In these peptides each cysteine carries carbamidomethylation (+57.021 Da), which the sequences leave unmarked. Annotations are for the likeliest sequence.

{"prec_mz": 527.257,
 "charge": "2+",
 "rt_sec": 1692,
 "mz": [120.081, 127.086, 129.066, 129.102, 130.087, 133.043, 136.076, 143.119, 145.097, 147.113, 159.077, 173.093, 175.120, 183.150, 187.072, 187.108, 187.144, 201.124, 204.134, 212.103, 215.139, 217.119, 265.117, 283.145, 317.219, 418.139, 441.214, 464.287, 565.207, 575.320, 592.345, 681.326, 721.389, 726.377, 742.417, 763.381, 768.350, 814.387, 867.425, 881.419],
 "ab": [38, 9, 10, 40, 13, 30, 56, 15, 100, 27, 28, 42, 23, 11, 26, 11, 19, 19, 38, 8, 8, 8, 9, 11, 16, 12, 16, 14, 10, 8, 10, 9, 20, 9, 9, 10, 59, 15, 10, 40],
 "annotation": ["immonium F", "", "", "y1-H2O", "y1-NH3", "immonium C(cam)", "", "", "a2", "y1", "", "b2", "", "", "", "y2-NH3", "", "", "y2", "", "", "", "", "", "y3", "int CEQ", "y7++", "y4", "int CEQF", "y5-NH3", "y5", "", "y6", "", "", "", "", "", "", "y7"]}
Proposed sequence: TACEQFLGK (0.99)
Mods: only the fixed ones | Elemental formula: C45H72N12O15S | Intensity explained: 56% | Precursor neutral mass: 1052.499 Da | Residues the ladder does not order: T1-A2

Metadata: Experimental condition: organism: Turritopsis sp; material: cyst; treatment: mechanical injury. Proteins were proteolysed with trypsin. Instrument: LTQ Orbitrap; fragmentation: HCD.